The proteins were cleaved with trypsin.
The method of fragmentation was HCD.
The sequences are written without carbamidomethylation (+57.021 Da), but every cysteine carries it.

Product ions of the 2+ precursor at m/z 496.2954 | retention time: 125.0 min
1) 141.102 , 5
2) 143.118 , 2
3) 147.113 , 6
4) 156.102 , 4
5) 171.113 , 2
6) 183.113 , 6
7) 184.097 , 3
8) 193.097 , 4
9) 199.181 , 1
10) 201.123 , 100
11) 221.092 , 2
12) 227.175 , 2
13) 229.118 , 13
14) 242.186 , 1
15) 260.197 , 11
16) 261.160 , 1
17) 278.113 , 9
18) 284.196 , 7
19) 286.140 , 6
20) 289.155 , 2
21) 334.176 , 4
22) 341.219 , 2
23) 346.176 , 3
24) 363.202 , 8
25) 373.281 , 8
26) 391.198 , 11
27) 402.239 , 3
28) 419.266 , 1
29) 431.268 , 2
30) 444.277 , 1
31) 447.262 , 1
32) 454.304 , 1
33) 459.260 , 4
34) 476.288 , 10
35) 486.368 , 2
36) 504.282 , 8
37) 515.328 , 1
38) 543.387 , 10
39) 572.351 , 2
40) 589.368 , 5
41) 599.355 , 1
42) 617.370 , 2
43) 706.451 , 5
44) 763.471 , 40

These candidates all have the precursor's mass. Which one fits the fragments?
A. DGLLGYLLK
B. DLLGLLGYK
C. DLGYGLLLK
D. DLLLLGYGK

Option C.

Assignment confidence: 99%
Ions assigned:
143.12: internal LG-CO
147.11: y1
171.11: internal LG
193.10: internal GY-CO
199.18: internal LL-CO
201.12: a2
221.09: internal GY
227.18: internal LL
229.12: b2
242.19: y2-H2O
260.20: y2
278.11: internal GYG
284.20: internal GLL
286.14: b3
334.18: internal LGY
373.28: y3
391.20: internal LGYG
447.26: internal YGLL
486.37: y4
543.39: y5
706.45: y6
763.47: y7